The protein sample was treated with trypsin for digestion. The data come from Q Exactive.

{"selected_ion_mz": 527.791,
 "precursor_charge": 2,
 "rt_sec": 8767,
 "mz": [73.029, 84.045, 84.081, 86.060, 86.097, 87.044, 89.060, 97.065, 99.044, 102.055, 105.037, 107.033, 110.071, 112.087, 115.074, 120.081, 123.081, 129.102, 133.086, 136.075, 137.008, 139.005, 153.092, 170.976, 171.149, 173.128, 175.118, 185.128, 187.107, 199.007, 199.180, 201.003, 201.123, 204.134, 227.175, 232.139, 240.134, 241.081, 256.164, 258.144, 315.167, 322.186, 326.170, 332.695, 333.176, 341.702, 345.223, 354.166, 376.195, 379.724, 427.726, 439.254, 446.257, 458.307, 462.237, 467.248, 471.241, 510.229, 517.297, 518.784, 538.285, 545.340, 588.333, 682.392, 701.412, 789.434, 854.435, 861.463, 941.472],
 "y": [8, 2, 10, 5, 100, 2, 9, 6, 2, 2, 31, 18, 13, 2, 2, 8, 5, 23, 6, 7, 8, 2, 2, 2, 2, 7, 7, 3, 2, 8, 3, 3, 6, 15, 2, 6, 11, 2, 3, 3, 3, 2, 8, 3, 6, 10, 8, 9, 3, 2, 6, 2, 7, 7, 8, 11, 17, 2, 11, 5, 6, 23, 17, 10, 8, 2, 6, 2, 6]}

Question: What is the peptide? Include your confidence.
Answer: {"LSGDHSIIGR": 0.90}

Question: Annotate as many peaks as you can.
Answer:
ion	m/z
immonium L/I	86.097
immonium H	110.071
immonium R-NH3	112.087
a2	173.128
y1	175.118
internal II-CO	199.180
b2	201.123
internal II	227.175
y2	232.139
b3-H2O	240.134
b3	258.144
y6-H2O^2+	332.695
y6^2+	341.702
y3	345.223
y8^2+	427.726
y4	458.307
y9-H2O^2+	462.237
y9^2+	471.241
b5	510.229
y5	545.340
y6	682.392
y9	941.472

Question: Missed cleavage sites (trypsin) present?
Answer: Count: 0.

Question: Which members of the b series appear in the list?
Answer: b2, b3 and b5.

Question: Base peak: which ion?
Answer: The identity of the m/z 86.097 peak is immonium L/I: the immonium ion of leucine or isoleucine.

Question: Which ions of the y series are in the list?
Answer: y1, y2, y3, y4, y5, y6, y8 and y9.